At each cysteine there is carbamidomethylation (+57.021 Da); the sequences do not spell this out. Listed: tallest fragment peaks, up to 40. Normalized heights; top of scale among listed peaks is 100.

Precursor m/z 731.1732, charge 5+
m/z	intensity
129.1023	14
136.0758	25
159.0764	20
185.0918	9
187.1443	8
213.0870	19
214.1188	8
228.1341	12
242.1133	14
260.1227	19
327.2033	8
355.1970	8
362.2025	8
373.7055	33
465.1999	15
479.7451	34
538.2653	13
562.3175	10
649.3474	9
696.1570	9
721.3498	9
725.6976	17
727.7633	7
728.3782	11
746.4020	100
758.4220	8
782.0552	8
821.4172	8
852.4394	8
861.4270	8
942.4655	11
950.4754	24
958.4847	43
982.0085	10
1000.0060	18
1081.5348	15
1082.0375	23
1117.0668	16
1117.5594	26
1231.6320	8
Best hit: TGTLTTNRM[Oxidation]TVVQAYVGDVHYKEIPDPSSINTK (confidence 0.90)
Modifications: oxidation on M9 | Chemical formula: C158H255N43O54S | Monoisotopic mass: 3650.8250 Da | Precursor mass error: +1.3 ppm | Protein: Plasma membrane calcium-transporting ATPase 2 (ATP2B2, Q01814) | Position in protein: 501-533 | Species: Homo sapiens
Ion assignments:
129.1023,y1-H2O+
136.0758,imm. Y
159.0764,b2+
185.0918,int PS
213.0870,int PD
228.1341,int VQ
242.1133,b3-H2O+
260.1227,b3+
327.2033,int VVQ
355.1970,b4-H2O+
362.2025,y3+
373.7055,y7++
479.7451,y9++
538.2653,b10-H2O++
562.3175,y5+
649.3474,y6+
727.7633,precursor-NH3^5
746.4020,y7+
861.4270,y8+
950.4754,y17++
958.4847,y9+
1000.0060,y18++
1081.5348,y19++
1082.0375,y19++ M+1
1117.0668,y20++
1117.5594,y20++ M+1

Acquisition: The sample comes from Homo sapiens. Protease: trypsin. Peptides were fragmented with HCD.